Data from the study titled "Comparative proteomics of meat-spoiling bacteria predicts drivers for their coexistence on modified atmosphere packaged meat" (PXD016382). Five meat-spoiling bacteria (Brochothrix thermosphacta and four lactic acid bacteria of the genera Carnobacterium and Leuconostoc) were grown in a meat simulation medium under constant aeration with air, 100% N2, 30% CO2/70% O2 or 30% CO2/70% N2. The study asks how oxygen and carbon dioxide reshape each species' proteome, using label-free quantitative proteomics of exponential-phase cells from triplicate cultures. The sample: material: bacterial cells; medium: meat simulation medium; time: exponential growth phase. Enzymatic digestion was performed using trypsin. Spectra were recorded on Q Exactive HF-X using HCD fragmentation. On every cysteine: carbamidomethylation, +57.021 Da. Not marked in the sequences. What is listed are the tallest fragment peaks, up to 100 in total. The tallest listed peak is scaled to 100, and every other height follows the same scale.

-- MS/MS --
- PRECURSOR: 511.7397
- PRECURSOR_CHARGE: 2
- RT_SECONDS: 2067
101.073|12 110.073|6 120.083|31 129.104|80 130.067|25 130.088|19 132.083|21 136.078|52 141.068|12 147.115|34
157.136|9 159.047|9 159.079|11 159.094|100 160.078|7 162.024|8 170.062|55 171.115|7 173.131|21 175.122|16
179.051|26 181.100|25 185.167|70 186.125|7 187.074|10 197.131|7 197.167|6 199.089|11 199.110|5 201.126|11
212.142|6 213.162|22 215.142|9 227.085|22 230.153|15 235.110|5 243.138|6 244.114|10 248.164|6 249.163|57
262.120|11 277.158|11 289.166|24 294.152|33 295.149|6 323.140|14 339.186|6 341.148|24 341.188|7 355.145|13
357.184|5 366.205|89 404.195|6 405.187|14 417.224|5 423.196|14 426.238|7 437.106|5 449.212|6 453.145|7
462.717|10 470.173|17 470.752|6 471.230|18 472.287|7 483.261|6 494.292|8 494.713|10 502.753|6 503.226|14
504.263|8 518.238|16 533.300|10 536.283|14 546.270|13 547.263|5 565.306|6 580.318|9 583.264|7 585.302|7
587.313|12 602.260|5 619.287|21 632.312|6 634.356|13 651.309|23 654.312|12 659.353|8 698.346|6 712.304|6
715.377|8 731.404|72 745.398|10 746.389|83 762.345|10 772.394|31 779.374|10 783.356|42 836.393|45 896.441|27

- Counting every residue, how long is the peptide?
  A total of 8 residues.

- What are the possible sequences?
  WGQDLEM[Oxidation]K
Conf.: 0.99
Competing matches: none close

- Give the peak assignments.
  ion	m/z
y1	147.12
y2	294.15
y3	423.20
y4	536.28
y5	651.31
y6	779.37
y7	836.39
b2	244.11
y1-18	129.10
y1-17	130.09
y2-64	230.15
y3-18	405.19
y5-64	587.31
y6-17	762.35
y7-64	772.39
b3-17	355.15
b4-17	470.17
b5-17	583.26
b6-17	712.30
prec-17(2+)	503.23
internal QDL	357.18
immonium Q	101.07
immonium W	159.09
Probably co-isolated: YISIENQR (2+), giving y1 175.12, b2 277.16, y3 417.22, y4 546.27, y5 659.35, y6 746.39